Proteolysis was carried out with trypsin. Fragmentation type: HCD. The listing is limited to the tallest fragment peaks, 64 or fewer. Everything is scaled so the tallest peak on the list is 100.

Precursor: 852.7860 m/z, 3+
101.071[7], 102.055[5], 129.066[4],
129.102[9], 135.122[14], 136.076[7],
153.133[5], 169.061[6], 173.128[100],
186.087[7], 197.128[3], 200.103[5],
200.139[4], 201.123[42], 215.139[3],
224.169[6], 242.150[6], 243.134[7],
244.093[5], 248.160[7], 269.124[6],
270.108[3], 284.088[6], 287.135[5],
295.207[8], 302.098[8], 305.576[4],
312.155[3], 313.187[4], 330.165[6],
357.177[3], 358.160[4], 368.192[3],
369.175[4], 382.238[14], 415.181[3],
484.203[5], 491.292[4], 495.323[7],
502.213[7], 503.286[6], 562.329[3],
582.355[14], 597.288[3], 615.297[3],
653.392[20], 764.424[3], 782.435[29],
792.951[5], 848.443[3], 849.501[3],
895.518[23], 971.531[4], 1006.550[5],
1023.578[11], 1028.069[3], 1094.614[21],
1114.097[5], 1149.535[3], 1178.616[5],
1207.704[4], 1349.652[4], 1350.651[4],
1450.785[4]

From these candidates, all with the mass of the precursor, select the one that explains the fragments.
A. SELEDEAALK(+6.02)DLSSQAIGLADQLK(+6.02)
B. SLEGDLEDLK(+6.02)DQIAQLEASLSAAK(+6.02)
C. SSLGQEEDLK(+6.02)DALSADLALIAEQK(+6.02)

Chosen: B (SLEGDLEDLK(+6.02)DQIAQLEASLSAAK(+6.02)).

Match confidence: 0.99
Peak labels:
mz,ion
153.13,y1
224.17,y2
295.21,y3
382.24,y4
495.32,y5
582.36,y6
653.39,y7
782.44,y8
895.52,y9
1023.58,y10
1094.61,y11
1207.70,y12
1450.79,y14
792.95,y15^2+
849.50,y16^2+
971.53,y18^2+
1028.07,y19^2+
1114.10,y21^2+
1178.62,y22^2+
201.12,b2
330.17,b3
502.21,b5
615.30,b6
1349.65,b12
135.12,y1-H2O
764.42,y8-H2O
1006.55,y10-NH3
503.29,y10-H2O^2+
312.16,b3-H2O
369.18,b4-H2O
484.20,b5-H2O
597.29,b6-H2O
173.13,a2
200.10,int AQ
215.14,int LE-CO
242.15,int QI
243.13,int LE
244.09,int DQ
284.09,int EGD-H2O
302.10,int EGD
313.19,int QIA
357.18,int DQI
358.16,int DLE
415.18,int LEGD
491.29,int LK(+6.02)DQ
101.07,imm Q
102.06,imm E
1350.65,b12 isotope